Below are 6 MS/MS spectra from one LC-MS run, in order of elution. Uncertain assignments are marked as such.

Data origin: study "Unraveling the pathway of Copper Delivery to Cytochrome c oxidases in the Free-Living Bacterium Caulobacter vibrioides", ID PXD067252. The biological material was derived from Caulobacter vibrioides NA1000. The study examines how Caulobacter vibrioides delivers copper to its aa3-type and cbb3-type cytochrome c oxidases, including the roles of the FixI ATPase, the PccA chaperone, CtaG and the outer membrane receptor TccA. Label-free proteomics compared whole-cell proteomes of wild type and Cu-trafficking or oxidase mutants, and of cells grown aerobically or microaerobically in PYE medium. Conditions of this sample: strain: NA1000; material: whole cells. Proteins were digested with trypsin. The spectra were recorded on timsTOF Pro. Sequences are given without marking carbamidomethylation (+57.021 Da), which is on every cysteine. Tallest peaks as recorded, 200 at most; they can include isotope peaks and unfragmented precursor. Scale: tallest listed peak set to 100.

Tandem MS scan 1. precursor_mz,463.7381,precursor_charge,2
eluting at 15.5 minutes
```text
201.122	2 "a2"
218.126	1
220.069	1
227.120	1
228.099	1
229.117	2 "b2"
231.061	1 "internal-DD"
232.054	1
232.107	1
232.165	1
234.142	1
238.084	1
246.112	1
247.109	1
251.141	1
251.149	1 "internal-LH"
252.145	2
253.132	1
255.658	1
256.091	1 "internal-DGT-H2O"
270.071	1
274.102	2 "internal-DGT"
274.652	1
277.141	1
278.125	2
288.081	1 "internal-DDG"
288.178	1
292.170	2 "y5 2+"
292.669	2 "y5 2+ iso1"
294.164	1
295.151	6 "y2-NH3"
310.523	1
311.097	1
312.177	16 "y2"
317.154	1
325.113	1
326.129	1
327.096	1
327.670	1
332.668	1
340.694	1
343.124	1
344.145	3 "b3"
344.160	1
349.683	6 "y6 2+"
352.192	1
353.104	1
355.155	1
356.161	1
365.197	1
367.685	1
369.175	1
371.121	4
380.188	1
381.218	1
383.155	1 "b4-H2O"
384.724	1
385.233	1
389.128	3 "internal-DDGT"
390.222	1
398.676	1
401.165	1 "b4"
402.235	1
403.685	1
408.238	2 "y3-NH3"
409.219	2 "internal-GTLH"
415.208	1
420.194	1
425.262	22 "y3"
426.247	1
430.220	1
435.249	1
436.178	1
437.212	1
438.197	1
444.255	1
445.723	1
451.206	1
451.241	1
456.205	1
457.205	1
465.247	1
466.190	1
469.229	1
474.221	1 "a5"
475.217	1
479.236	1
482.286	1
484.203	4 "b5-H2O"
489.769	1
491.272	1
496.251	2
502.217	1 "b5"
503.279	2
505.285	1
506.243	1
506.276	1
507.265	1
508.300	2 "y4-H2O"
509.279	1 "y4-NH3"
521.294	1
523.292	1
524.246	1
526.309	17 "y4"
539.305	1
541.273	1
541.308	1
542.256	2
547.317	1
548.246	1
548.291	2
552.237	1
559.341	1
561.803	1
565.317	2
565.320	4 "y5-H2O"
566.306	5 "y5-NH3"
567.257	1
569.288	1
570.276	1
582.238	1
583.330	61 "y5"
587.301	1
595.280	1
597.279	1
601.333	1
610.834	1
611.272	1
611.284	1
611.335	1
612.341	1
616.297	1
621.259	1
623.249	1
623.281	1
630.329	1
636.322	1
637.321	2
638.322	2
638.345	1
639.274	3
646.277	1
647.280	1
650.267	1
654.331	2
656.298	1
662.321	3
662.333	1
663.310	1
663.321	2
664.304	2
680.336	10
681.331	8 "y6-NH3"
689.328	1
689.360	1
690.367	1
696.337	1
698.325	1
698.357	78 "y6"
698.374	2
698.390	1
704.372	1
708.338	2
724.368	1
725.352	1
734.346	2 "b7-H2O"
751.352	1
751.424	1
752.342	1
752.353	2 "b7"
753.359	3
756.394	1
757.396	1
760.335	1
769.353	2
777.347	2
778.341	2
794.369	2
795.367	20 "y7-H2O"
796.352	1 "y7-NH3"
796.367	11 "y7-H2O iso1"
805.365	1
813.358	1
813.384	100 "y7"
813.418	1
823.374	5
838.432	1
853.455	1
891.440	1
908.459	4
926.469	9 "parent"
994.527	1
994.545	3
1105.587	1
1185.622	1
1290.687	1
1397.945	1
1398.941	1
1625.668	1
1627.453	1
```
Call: LDDGTLHR (0.99)
Error: -0.1 ppm
Backbone bonds with an ion: 7 of 7

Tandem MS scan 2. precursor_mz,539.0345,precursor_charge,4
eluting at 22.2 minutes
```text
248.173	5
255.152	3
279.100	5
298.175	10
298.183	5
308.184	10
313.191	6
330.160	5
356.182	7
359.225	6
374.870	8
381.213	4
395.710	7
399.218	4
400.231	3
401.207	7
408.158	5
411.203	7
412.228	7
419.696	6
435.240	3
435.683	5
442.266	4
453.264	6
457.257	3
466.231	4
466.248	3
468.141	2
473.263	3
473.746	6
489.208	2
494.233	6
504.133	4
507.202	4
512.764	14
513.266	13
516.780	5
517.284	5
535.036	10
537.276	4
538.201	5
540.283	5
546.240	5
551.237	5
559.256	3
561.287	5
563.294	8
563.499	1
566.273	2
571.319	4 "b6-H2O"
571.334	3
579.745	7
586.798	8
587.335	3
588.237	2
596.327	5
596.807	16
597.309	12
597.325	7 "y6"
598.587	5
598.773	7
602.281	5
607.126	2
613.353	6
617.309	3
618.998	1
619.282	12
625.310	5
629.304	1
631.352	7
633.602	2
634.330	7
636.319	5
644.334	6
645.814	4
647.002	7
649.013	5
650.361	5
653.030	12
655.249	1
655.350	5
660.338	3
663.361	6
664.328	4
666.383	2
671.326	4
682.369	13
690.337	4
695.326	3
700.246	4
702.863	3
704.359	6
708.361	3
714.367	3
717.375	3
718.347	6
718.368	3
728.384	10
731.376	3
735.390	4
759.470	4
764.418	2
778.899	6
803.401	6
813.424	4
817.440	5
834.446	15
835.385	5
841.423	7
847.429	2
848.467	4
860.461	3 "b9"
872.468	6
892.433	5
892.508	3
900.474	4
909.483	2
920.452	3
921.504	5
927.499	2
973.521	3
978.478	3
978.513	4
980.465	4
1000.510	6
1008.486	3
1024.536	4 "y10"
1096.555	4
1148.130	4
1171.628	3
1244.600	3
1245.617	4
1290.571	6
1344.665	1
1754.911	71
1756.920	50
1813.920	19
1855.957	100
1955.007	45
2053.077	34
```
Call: TLVFAGAEAATPQALDAIEPAP (0.60)

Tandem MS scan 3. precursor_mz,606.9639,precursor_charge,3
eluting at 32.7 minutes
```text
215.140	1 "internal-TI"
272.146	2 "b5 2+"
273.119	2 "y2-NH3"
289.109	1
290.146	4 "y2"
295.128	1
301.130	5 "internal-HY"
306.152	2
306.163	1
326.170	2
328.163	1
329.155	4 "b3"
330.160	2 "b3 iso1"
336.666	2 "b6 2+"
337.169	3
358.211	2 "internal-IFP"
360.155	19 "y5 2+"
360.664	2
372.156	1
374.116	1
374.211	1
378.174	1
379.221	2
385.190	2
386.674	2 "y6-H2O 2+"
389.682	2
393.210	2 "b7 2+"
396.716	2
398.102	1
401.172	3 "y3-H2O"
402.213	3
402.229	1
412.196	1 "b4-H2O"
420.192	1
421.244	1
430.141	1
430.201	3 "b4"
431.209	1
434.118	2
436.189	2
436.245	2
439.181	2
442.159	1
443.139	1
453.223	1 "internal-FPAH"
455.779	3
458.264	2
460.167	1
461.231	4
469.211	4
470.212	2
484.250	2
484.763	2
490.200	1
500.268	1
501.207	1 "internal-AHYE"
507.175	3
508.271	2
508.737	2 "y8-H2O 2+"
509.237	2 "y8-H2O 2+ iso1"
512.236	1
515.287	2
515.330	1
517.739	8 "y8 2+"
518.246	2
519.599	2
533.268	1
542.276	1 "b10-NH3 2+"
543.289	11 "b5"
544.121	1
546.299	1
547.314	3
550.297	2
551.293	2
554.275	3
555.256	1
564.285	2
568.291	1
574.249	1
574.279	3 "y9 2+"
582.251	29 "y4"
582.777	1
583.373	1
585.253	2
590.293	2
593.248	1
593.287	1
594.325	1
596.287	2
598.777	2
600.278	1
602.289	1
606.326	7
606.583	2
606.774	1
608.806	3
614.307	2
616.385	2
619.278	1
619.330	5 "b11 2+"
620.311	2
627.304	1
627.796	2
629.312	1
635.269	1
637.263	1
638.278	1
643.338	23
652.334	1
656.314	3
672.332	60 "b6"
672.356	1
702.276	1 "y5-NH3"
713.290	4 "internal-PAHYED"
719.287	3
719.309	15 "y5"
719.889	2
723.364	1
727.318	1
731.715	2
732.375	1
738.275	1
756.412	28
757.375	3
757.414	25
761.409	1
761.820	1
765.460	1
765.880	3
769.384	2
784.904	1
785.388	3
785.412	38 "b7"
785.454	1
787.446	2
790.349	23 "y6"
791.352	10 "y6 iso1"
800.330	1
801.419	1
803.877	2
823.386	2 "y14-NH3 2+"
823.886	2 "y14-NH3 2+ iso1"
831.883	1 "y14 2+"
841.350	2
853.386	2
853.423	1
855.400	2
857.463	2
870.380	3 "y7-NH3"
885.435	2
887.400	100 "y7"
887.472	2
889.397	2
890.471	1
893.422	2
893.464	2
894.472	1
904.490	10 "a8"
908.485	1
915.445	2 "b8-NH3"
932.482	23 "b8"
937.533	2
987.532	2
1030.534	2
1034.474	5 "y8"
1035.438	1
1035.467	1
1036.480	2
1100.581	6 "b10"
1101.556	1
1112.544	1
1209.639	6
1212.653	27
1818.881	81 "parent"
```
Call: RGDTIEIFPAHYEDR (0.99)
Error: +0.1 ppm
Backbone bonds with an ion: 11 of 14

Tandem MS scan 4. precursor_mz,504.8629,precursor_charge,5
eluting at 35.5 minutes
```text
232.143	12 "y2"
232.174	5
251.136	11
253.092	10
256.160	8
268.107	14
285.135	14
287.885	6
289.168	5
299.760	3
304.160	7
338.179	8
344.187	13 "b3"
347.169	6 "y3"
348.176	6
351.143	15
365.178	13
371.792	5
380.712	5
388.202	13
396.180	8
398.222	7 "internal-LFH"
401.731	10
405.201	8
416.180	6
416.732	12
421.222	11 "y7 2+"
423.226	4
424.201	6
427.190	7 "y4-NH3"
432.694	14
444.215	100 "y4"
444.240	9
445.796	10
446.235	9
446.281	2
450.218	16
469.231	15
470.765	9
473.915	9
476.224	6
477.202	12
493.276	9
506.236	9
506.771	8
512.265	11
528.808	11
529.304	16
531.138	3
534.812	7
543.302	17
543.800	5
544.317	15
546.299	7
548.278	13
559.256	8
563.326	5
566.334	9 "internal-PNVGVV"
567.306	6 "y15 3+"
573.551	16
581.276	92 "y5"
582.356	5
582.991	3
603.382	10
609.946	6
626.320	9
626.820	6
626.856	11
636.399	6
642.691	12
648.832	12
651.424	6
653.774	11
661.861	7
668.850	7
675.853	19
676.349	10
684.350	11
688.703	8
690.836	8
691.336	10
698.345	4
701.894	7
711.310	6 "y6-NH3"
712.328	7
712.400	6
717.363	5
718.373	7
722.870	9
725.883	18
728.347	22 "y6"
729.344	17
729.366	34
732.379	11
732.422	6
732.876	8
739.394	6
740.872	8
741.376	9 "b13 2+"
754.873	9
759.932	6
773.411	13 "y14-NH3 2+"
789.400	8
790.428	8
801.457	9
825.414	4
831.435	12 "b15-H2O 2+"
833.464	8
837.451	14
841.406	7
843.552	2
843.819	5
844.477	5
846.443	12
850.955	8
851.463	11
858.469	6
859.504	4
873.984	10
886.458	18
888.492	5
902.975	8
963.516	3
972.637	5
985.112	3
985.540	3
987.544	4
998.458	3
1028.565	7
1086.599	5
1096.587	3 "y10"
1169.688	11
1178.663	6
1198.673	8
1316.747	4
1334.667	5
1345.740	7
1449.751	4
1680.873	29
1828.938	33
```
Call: TELDHPQHRPNVGVVLFHPDGR (0.90)
Error: -0.0 ppm
Backbone bonds with an ion: 10 of 21

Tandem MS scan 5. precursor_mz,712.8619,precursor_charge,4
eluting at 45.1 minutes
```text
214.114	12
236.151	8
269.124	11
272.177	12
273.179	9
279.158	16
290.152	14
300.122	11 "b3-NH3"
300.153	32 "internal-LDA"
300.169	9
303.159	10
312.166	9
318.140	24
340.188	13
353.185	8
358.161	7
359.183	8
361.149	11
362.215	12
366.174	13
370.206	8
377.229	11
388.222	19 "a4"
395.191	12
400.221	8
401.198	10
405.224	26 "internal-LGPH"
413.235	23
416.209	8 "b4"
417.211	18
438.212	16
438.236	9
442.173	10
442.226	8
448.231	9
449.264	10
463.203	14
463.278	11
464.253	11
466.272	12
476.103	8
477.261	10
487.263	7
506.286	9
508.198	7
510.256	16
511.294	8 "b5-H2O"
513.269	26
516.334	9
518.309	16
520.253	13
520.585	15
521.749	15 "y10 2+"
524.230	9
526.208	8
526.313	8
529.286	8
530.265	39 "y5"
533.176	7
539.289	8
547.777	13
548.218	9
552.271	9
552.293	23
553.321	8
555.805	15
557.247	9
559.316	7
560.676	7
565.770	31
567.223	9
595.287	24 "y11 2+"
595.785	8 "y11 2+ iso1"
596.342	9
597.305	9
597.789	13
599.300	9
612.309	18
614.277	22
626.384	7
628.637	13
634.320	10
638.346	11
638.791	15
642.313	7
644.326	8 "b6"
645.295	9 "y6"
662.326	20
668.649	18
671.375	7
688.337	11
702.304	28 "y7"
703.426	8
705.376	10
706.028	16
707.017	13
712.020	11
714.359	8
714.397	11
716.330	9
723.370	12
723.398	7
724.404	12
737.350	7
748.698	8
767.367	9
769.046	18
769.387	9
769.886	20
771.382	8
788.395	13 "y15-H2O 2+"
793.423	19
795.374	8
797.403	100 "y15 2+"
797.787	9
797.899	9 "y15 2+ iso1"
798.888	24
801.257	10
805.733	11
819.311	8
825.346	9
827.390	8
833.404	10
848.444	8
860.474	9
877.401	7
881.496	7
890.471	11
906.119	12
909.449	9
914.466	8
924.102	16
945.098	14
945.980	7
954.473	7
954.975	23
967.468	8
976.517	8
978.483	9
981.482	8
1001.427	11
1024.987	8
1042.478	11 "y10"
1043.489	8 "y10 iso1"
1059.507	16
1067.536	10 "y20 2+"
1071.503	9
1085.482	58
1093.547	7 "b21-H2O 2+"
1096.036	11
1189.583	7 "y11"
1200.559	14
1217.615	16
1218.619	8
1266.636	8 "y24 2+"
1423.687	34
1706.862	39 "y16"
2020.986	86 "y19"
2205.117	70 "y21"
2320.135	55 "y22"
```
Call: TTNVLDALNEALGPHIFPDKGDGSNPR (0.90)
Error: +1.2 ppm
Backbone bonds with an ion: 13 of 26

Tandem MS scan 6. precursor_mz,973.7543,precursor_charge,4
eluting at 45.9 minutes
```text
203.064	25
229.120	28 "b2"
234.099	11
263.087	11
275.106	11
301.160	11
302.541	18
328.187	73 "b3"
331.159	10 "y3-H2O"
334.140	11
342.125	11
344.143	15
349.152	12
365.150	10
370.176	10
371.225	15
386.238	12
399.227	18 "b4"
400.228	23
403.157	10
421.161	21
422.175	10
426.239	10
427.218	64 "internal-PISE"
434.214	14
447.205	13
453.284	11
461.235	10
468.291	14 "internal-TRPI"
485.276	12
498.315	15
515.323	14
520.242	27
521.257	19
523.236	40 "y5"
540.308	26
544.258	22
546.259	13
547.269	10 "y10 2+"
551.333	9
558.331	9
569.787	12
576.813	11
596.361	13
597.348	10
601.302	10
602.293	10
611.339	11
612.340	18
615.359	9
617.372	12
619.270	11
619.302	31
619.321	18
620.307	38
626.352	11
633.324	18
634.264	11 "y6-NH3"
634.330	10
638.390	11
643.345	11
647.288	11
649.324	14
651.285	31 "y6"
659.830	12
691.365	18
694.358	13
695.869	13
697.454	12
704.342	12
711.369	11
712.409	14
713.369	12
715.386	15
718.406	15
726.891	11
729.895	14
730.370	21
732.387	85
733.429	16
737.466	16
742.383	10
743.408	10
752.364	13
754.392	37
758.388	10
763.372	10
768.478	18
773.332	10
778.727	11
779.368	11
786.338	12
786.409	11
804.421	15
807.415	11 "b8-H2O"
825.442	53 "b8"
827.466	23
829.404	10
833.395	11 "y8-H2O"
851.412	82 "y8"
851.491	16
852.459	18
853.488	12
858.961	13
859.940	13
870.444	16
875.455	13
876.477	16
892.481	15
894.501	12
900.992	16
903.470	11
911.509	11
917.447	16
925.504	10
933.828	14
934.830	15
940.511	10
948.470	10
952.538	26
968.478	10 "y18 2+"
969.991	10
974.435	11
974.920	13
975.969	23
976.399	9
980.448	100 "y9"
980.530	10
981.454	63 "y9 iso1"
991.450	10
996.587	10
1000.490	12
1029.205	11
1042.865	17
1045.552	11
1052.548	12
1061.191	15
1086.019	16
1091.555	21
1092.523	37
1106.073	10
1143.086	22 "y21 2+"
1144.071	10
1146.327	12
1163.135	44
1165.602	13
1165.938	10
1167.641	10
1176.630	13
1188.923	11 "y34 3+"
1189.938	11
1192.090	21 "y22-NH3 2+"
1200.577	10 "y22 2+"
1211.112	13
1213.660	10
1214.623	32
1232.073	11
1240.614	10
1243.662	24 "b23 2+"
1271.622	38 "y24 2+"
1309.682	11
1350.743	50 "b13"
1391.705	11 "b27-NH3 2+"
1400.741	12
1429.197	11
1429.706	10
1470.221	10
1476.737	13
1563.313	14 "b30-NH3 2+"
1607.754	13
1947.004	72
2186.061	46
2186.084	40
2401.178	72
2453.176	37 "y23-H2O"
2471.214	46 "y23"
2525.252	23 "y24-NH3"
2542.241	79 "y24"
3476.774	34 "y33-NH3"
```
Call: LDVAPISEIVDVVAADTFTRPIYAGNALETVQSSDSK (0.85)
Error: +2.3 ppm
Backbone bonds with an ion: 15 of 36